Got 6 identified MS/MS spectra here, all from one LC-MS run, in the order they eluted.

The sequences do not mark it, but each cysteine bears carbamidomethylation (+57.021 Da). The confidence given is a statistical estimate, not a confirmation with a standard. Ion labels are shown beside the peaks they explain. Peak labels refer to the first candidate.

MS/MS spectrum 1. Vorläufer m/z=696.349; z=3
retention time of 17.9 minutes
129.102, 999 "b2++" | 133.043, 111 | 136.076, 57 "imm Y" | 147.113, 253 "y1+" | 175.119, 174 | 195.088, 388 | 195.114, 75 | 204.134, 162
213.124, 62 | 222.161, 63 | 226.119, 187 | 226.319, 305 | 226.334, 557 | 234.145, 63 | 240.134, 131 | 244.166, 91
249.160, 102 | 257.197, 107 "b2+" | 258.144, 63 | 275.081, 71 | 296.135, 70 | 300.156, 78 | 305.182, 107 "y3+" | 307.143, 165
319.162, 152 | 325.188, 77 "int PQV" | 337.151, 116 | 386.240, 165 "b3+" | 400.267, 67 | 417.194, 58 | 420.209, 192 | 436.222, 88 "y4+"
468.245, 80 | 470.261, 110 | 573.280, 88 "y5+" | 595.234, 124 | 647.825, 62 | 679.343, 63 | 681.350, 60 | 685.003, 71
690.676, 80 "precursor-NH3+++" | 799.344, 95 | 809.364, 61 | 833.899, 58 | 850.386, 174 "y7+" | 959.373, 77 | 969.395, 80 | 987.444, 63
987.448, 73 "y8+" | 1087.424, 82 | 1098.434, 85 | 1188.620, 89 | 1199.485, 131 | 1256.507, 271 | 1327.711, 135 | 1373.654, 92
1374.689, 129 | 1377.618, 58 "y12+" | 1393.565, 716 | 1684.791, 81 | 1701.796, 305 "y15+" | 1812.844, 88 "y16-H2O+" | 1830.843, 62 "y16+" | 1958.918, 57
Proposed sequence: KKEPQVSTTTHYNHMGTK - very strong
Share of listed intensity explained: 30%
Bonds covered: 9 of 17
Species: Rattus norvegicus
Probably co-isolated: HGTECTLCQCK, 2+, precursor 697.29. Ions: b2+ 195.088, b3+ 296.135, y2+ 307.143, y4+ 595.234, b7+ 799.344, y6+ 809.364, b8+ 959.373, y7+ 969.395, b9+ 1087.424, y8+ 1098.434, y9+ 1199.485, y10+ 1256.507

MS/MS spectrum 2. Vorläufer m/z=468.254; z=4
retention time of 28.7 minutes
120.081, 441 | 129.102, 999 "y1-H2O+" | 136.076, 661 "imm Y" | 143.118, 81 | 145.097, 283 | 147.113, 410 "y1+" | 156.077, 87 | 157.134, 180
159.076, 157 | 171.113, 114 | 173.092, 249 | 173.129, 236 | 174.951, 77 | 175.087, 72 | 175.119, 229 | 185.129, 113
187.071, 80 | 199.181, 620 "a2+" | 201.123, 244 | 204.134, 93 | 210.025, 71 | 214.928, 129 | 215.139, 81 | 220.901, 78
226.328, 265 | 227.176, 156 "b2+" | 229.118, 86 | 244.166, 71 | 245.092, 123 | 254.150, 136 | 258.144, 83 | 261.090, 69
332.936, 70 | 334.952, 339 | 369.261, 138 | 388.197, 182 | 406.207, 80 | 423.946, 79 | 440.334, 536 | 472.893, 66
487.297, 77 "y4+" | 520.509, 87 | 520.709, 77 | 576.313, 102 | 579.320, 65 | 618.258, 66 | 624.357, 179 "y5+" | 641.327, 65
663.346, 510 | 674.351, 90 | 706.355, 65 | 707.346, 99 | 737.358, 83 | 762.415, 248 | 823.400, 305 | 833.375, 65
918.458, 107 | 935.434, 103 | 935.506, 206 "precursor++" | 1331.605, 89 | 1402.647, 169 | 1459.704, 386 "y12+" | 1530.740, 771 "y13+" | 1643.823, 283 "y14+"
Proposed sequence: LILAANRDESYHRPSK - strong
Share of listed intensity explained: 38%
Bonds covered: 6 of 15
Species: Rattus norvegicus

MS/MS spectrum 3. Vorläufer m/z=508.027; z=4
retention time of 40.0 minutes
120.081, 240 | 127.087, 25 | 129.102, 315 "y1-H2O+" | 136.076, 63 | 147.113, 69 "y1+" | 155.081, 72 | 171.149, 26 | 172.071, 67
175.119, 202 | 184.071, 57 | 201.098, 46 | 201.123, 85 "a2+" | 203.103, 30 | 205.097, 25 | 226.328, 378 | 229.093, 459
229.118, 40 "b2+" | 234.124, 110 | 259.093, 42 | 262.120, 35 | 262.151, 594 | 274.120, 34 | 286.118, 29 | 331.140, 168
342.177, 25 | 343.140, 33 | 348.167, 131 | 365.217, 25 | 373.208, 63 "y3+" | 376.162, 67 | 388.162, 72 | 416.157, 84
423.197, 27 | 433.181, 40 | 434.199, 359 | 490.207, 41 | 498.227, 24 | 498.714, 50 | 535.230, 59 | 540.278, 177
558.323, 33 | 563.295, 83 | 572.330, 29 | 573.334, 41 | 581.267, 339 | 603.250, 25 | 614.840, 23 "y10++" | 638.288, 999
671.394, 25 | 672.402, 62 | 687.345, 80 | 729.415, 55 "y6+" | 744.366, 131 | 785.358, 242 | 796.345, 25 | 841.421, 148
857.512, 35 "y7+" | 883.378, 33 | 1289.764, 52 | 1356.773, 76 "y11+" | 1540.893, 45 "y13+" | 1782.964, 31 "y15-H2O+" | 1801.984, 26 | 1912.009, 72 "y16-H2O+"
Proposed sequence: VEEMAIKEEIKVEKPEK - strong
Share of listed intensity explained: 13%
Bonds covered: 8 of 16
Species: Rattus norvegicus
Probably co-isolated: GGNFGFGDSR, 2+, precursor 507.23. Ions: y1+ 175.119, b3+ 229.093, y2+ 262.151, b4+ 376.162, b5+ 433.181, y4+ 434.199, y5+ 581.267, y6+ 638.288, y7+ 785.358

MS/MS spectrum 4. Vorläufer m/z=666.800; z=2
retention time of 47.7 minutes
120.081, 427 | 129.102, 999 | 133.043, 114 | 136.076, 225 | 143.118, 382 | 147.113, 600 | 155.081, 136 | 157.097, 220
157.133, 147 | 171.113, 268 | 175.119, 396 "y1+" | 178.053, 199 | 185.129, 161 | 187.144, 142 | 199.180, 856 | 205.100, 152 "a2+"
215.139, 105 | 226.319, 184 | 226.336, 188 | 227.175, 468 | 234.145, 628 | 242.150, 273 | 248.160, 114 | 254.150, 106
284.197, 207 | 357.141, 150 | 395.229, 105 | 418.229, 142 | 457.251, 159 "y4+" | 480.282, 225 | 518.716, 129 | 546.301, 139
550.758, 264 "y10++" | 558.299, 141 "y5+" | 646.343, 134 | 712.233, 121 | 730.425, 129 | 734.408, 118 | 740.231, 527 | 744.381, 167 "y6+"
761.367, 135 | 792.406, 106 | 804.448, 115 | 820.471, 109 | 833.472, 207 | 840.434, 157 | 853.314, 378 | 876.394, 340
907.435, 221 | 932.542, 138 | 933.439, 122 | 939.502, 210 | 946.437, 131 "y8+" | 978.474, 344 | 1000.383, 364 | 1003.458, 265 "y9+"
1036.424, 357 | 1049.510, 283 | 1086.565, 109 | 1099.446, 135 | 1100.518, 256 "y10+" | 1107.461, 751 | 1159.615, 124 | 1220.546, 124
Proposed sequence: TMPGSDWTPNAR - strong
Share of listed intensity explained: 12%
Bonds covered: 7 of 11
Species: Rattus norvegicus
Probably co-isolated: ILACDDLDEAAK, 2+, precursor 667.32. Ions: y1+ 147.113, b2+ 227.175, y4+ 418.229, y6+ 646.343, y7+ 761.367, y8+ 876.394, y9+ 1036.424, y10+ 1107.461, y11+ 1220.546

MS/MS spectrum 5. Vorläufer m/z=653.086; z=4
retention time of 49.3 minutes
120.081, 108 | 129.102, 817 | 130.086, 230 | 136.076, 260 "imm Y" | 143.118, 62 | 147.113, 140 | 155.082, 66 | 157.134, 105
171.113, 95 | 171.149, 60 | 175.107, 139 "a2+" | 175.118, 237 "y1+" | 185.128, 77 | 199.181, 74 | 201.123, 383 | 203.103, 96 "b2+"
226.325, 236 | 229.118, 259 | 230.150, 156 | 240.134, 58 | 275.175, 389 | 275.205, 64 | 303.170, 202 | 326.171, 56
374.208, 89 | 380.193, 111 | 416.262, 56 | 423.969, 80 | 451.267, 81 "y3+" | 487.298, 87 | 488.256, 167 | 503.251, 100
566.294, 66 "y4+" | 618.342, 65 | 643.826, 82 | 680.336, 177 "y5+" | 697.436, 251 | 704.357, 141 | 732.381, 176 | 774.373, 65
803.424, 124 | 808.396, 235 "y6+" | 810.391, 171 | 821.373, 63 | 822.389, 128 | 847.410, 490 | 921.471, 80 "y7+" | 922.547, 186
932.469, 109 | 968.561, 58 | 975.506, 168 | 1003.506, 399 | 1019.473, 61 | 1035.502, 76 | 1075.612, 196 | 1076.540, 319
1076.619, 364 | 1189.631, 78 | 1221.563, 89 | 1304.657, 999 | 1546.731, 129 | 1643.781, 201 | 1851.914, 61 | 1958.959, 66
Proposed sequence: TTELIKEHTTKYNEIQNDYLR - strong
Share of listed intensity explained: 12%
Bonds covered: 7 of 20
Species: Rattus norvegicus
Probably co-isolated: VEPGPGAPAAVLAR, 2+, precursor 652.87. Ions: b2+ 229.118, b3+ 326.171, y7+ 697.436, y10+ 922.547, y12+ 1076.619

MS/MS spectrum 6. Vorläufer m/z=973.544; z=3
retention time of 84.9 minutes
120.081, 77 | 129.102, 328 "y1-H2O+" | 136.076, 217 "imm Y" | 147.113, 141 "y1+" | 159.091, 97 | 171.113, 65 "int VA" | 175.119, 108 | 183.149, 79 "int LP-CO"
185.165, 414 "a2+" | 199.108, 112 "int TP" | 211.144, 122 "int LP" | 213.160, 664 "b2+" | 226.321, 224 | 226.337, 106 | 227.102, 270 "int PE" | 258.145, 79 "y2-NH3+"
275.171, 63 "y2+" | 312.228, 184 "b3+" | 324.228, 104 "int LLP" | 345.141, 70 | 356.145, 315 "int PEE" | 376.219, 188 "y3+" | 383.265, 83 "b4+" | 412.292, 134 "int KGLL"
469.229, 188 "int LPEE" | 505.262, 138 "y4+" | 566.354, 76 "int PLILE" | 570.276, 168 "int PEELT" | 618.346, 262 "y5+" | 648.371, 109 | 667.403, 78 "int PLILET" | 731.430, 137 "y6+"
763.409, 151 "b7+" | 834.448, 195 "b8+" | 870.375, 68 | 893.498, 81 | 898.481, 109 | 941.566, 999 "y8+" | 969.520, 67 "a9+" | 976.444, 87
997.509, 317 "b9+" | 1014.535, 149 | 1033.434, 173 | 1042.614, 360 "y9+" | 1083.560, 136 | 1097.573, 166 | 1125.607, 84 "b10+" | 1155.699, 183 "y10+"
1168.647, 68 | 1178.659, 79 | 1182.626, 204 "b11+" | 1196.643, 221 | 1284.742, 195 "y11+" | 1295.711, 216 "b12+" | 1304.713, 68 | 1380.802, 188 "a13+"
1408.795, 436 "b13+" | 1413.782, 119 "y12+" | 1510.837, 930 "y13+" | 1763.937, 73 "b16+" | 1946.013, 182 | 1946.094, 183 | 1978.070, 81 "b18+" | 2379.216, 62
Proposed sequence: VLVAQHDAYKGLLPEELTPLILETQK - very strong
Share of listed intensity explained: 78%
Bonds covered: 21 of 25
Species: Rattus norvegicus

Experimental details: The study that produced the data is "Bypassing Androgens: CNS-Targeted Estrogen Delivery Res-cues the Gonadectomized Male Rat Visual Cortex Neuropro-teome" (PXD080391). The sample was obtained from Rattus norvegicus. The study asks how androgen deprivation by orchiectomy changes the visual cortex proteome of male Brown Norway rats. It also tests whether brain-targeted estradiol delivery from DHED prodrug eye drops reverses these changes. The discovery comparison is intact (naive) versus orchiectomized rats, n=5 each; a second set compares orchiectomized rats given DHED or vehicle eye drops for 21 days. Experimental condition: strain: Brown Norway; material: visual cortex; treatment: orchiectomy. The proteins underwent trypsin digestion. Data were collected on Orbitrap Exploris 480.